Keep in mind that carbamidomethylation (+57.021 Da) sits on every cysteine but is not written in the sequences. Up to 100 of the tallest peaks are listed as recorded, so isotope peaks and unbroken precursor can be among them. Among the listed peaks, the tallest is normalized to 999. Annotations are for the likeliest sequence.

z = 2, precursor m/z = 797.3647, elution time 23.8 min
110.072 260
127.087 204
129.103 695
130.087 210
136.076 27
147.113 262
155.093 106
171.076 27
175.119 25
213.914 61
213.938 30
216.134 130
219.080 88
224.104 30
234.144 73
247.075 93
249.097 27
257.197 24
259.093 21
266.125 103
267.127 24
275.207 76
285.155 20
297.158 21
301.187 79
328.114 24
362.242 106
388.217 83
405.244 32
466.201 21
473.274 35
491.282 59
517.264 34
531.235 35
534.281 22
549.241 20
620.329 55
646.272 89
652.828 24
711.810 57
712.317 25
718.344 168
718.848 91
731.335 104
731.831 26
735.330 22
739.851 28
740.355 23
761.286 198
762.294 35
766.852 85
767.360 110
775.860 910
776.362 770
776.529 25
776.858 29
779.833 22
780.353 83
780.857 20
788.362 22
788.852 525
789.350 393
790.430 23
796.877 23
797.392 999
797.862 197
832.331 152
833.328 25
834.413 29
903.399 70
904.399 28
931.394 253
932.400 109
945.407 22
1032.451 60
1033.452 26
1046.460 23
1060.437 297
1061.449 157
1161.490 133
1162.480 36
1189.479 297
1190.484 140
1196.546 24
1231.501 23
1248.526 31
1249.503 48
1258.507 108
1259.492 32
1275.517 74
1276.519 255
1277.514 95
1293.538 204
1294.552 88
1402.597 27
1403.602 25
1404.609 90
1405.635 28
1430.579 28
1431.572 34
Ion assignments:
* 129.103 = y1-H2O
* 130.087 = y1-NH3
* 147.113 = y1
* 219.080 = a2
* 247.075 = b2
* 259.093 = internal EE
* 301.187 = y2-NH3
* 388.217 = y3-NH3
* 405.244 = y3
* 466.201 = b9++
* 517.264 = y4-NH3
* 531.235 = b5
* 534.281 = y4
* 646.272 = b6
* 731.335 = y13-NH3++
* 731.831 = y13-NH3++ isotope
* 739.851 = y13++
* 740.355 = y13++ isotope
* 761.286 = b7
* 762.294 = b7 isotope
* 788.362 = prec-H2O++
* 788.852 = prec-NH3++
* 789.350 = prec-NH3++ isotope
* 832.331 = b8
* 833.328 = b8 isotope
* 903.399 = a9
* 904.399 = a9 isotope
* 931.394 = b9
* 932.400 = b9 isotope
* 1046.460 = y9-NH3
* 1060.437 = b10
* 1061.449 = b10 isotope
* 1161.490 = a11
* 1189.479 = b11
* 1190.484 = b11 isotope
* 1258.507 = b12-H2O
* 1259.492 = b12-NH3
* 1276.519 = b12
* 1277.514 = b12 isotope
* 1430.579 = b13-NH3
* 1431.572 = b13-NH3 isotope
Likeliest peptide: DMAGRDDAVEESK(carb)K - high, 90%
Molecular formula: C62H104N20O27S | Protein: Myosin motor domain-containing protein (DPMN_026642, A0A9D4RDQ0) | Residues: 1472-1485 | Protein's organism: Dreissena polymorpha

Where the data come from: The biological material was derived from Dreissena polymorpha. Digestion was done with trypsin. Measurements were performed with Q Exactive HF as the instrument.